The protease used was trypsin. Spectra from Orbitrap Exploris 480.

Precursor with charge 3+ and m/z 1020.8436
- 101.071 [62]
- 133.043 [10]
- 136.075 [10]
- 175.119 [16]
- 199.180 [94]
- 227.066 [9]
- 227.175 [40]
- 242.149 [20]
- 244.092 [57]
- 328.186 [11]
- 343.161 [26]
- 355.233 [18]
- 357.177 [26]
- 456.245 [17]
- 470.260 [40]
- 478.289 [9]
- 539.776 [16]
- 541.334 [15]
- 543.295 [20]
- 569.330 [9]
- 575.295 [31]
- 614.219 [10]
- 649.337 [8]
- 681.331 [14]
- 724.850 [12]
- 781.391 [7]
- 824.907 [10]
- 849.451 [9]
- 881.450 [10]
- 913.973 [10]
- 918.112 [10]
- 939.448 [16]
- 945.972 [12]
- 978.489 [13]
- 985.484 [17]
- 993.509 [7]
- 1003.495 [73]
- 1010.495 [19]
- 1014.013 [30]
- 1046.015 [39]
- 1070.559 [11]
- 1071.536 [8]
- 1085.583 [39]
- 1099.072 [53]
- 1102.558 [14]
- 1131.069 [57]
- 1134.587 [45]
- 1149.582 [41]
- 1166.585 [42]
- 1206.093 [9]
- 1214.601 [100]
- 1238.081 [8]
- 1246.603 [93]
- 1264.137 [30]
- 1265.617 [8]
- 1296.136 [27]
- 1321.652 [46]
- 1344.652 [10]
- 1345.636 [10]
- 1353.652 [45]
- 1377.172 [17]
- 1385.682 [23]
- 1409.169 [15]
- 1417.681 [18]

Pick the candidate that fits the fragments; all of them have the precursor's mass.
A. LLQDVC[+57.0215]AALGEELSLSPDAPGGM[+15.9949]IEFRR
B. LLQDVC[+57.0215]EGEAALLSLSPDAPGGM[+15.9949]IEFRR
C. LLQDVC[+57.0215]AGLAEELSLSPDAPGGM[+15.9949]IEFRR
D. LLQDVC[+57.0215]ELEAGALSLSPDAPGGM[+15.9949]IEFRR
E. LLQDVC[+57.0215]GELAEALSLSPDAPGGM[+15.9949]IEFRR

Answer: C, LLQDVC[+57.0215]AGLAEELSLSPDAPGGM[+15.9949]IEFRR. b and y ions matched in the spectrum: 22 for A, 19 for B, 24 for C, 19 for D and 19 for E.

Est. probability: 98%
Peaks accounted for: y1 at 175.119; y3 at 478.289; y9²⁺ at 539.776; y10 at 1149.582; y10²⁺ at 575.295; y12²⁺ at 681.331; y13²⁺ at 724.850; y14²⁺ at 781.391; y15²⁺ at 824.907; y16²⁺ at 881.450; y17²⁺ at 945.972; y18²⁺ at 1010.495; y19²⁺ at 1046.015; y20²⁺ at 1102.558; y21²⁺ at 1131.069; y22²⁺ at 1166.585; y23²⁺ at 1246.603; y24²⁺ at 1296.136; y25²⁺ at 1353.652; y26²⁺ at 1417.681; b2 at 227.175; b3 at 355.233; b4 at 470.260; b5 at 569.330; y6-H2O at 849.451; y10-CH4SO at 1085.583; y10-CH4SO²⁺ at 543.295; y12-NH3 at 1344.652; y12-CH4SO²⁺ at 649.337; y17-CH4SO²⁺ at 913.973; y18-CH4SO²⁺ at 978.489; y19-CH4SO²⁺ at 1014.013; y20-CH4SO²⁺ at 1070.559; y21-CH4SO²⁺ at 1099.072; y22-CH4SO²⁺ at 1134.587; y23-CH4SO²⁺ at 1214.601; y23-NH3²⁺ at 1238.081; y24-CH4SO²⁺ at 1264.137; y25-CH4SO²⁺ at 1321.652; y26-CH4SO²⁺ at 1385.682; y26-NH3²⁺ at 1409.169; a2 at 199.180; a5 at 541.334; int. LQ at 242.149; int. QD at 244.092; int. QDV at 343.161; int. LQD at 357.177; int. LQDV at 456.245; Q immonium at 101.071; C(cam) immonium at 133.043